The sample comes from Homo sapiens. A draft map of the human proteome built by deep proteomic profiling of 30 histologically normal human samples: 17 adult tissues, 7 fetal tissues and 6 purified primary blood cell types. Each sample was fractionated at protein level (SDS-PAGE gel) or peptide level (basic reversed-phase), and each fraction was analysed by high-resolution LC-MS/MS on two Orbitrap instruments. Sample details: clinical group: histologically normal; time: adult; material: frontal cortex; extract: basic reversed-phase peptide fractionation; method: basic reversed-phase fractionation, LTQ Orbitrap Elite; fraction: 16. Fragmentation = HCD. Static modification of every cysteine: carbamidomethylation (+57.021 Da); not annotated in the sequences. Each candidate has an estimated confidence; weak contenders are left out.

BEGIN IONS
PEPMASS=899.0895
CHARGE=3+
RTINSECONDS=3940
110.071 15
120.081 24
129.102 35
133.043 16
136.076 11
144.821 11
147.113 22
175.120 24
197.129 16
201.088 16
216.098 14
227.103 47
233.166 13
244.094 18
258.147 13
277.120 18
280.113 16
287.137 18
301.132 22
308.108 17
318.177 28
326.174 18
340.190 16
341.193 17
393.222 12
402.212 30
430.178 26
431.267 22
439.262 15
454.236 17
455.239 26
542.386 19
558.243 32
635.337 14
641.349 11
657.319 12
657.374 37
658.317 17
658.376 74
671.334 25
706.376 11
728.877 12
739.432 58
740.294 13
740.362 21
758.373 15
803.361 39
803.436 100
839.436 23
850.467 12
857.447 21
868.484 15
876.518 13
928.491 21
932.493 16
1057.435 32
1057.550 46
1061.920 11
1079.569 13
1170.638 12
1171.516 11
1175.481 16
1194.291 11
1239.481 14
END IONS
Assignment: YHEQLSVAEITNACFEPANQM[+15.9949]VK (possible)
Measured neutral mass: 2694.247 Da
Assigned peaks: 147.113 (y1); 393.222 (y3); 402.212 (y7++); 301.132 (b2); 430.178 (b3); 558.243 (b4); 129.102 (y1-H2O); 110.071 (H immonium); 120.081 (F immonium); 133.043 (C(cam) immonium); 136.076 (Y immonium)